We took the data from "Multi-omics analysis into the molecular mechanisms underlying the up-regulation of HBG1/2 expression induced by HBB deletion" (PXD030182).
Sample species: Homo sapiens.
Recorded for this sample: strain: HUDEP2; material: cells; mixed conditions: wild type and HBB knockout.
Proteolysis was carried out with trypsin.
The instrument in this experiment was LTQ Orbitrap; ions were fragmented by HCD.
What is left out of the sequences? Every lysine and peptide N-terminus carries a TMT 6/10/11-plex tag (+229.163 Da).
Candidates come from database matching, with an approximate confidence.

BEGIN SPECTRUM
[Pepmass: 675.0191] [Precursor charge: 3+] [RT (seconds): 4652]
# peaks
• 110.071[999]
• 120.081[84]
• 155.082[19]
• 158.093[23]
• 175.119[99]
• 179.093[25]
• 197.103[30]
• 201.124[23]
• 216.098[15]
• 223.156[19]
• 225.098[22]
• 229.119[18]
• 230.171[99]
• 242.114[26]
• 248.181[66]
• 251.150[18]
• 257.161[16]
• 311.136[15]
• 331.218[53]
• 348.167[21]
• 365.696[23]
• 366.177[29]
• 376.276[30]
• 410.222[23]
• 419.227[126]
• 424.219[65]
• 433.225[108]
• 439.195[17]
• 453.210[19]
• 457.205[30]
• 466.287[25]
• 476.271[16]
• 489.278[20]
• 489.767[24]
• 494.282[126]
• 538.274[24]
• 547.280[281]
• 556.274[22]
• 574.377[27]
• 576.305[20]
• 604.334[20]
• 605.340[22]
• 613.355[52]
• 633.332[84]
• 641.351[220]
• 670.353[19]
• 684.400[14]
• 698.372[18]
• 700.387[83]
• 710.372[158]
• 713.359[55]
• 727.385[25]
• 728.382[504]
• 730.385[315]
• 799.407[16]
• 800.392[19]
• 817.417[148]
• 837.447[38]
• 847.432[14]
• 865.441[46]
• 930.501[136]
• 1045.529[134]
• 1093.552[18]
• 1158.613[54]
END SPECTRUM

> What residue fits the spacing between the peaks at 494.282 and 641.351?
The step is 147.069; phenylalanine (F) has residue mass 147.068 and matches it.

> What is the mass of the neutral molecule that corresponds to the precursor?
The calculation (m/z − 1.00728) × 3 returns 2022.035 Da.

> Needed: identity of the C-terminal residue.
R, that is, arginine.

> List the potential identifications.
TYFSHLDLSPGSSQVR
P(correct): 0.99

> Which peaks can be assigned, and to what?
110.071 imm H, 120.081 imm F, 155.082 internal PG, 158.093 y1-NH3, 175.119 y1, 197.103 internal SH-CO, 201.124 internal LS, 216.098 internal SQ, 223.156 internal HL-CO, 225.098 internal SH, 229.119 internal LD, 230.171 whole tag, 242.114 internal SPG, 251.150 internal HL, 257.161 y2-NH3, 331.218 b1, 365.696 y7^2+, 366.177 internal HLD, 424.219 b5-H2O^2+, 433.225 b5^2+, 453.210 internal SHLD, 457.205 internal PGSSQ, 466.287 a2, 476.271 b2-H2O, 489.278 y4, 489.767 b6^2+, 494.282 b2, 538.274 b7-H2O^2+, 547.280 b7^2+, 556.274 internal PGSSQV, 576.305 y5, 613.355 a3, 633.332 y6, 641.351 b3, 700.387 a4, 710.372 b4-H2O, 713.359 y7-NH3, 728.382 b4, 730.385 y7, 799.407 y8-H2O, 800.392 y8-NH3, 817.417 y8, 837.447 a5, 847.432 b5-H2O, 865.441 b5, 930.501 y9, 1045.529 y10, 1093.552 b7, 1158.613 y11

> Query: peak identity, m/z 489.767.
Identity of m/z 489.767: b6^2+ - the first 6 residues (TYFSHL), charge 2+.

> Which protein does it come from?
Hemoglobin subunit theta-1 (HBQ1, P09105), residues 42 to 57.

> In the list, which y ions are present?
y1, y4, y5, y6, y7, y8, y9, y10 and y11.

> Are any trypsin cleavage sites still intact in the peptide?
Count: 0.